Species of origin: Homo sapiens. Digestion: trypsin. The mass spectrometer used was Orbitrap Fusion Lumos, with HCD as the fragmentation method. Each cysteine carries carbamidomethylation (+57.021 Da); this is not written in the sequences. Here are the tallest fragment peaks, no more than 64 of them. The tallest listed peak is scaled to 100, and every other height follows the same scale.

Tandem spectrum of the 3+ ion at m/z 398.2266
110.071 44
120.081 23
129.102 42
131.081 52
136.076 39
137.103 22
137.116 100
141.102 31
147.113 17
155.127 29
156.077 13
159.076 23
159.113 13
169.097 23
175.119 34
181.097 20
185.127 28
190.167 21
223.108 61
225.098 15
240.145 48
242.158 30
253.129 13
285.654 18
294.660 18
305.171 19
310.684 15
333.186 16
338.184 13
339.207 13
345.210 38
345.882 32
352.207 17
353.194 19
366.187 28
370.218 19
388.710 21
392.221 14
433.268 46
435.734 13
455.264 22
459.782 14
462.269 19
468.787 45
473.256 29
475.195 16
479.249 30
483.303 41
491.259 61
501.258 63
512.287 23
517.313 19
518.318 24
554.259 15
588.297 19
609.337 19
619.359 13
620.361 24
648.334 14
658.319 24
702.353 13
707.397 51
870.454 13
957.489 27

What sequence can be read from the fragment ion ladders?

The neutral mass of the precursor (m/z 398.2266, 3+) is 1191.658 Da.

The y ladder begins at 19.018 (water plus a proton) and is read from the C-terminus:
y1 155.127: +136.109 = K(+8.01)
y2 242.158: +87.031 = S
y3 370.218: +128.060 = Q
y4 483.303: +113.085 = L/I
y5 620.361: +137.058 = H
y6 707.397: +87.036 = S
y7 870.454: +163.057 = Y
y8 957.489: +87.035 = S
From: last y ion; to: whole peptide (MH+); difference: 235.18 = a stretch of undetermined residues

What the steps support is <235.18>SYSHLQSK(+8); they leave the rest open. Leu and Ile weigh the same, so both are written L.

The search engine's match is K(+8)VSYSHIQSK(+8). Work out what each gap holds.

K(+8)V accounts for the 235.18 gap (calc. 235.178).
Total: 1191.658 Da calculated, 1191.658 Da from the precursor.

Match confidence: very strong, 99%
What each peak is: y1-H2O 137.12 | y6 707.40 | Imm-H 110.07 | y4 483.30 | Imm-Y 136.08 | y2 242.16 | y8^2+ 479.25 | y1 155.13 | y8 957.49 | y5 620.36 | y3-NH3 353.19 | y3 370.22 | y3-H2O 352.21 | internal SYSH 475.20 | y5^2+ 310.68 | prec-H2O^3+ 392.22 | y7^2+ 435.73 | y7 870.45 | internal SHI 338.18